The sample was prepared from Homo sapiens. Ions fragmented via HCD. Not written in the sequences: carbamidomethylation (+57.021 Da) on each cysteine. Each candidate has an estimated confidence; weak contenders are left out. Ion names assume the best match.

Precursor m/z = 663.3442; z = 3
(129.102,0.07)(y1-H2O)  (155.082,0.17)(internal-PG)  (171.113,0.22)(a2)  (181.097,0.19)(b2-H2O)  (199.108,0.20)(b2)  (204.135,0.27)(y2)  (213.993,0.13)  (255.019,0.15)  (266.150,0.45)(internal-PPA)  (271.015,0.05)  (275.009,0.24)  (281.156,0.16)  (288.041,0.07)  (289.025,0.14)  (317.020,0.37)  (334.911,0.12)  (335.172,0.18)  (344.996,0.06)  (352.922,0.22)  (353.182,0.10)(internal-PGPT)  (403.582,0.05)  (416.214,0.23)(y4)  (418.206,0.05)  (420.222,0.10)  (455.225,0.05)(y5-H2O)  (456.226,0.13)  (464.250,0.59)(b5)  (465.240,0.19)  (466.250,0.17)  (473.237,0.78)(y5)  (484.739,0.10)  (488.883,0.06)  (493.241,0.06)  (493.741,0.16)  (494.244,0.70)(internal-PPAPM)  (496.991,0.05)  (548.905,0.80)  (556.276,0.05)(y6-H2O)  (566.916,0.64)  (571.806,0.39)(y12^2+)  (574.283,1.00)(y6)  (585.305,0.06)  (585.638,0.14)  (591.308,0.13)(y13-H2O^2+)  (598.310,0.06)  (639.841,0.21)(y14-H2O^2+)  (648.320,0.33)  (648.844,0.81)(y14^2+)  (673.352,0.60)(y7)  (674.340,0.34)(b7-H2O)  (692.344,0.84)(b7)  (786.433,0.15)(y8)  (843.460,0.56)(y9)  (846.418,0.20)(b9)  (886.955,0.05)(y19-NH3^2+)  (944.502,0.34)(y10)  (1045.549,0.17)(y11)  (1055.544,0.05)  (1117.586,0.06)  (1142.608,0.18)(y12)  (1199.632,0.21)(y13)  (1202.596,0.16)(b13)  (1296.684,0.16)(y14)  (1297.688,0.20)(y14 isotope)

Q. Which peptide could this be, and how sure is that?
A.
1) PTPPAPMPGPTTGLVTGPDGK (0.99)